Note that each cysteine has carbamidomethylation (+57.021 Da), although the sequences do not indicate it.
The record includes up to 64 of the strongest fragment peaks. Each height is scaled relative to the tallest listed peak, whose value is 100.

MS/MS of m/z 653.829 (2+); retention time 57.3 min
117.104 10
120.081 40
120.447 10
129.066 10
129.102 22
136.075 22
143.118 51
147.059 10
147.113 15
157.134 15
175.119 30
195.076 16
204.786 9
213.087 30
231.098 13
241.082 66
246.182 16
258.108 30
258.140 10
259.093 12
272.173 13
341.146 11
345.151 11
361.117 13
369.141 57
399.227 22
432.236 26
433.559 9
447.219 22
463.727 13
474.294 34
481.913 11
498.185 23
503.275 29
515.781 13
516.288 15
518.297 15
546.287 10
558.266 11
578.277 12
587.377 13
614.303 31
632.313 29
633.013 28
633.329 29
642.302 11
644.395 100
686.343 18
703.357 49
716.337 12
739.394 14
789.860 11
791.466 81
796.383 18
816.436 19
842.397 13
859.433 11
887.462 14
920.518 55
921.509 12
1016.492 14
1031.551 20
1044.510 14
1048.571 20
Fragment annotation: 147.113: y1+, 246.182: y2+, 474.294: y4+, 587.377: y5+, 644.395: y6+, 791.466: y7+, 920.518: y8+, 1048.571: y9+, 259.093: b2+, 129.102: y1-H2O+, 1031.551: y9-NH3+, 515.781: y9-H2O++, 241.082: b2-H2O+, 369.141: b3-H2O+, 498.185: b4-H2O+, 231.098: a2+, 258.108: int. EQ, 399.227: int. GIEV, 120.081: imm F
Rank 1: EEQEFGIEVVK
Confidence in the match: 0.99
PTMs: none
Share of listed intensity explained: 45%
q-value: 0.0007
From protein: Protein cereblon (Crbn, Q56AP7)
Taxon: Rattus norvegicus
Stretches of unproven order: E8-V9

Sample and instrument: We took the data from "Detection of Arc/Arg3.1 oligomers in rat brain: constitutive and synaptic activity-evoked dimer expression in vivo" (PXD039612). This sample is of Rattus norvegicus origin. The digest was prepared with trypsin. Fragmentation was carried out by HCD, with Orbitrap Exploris 480 as the instrument.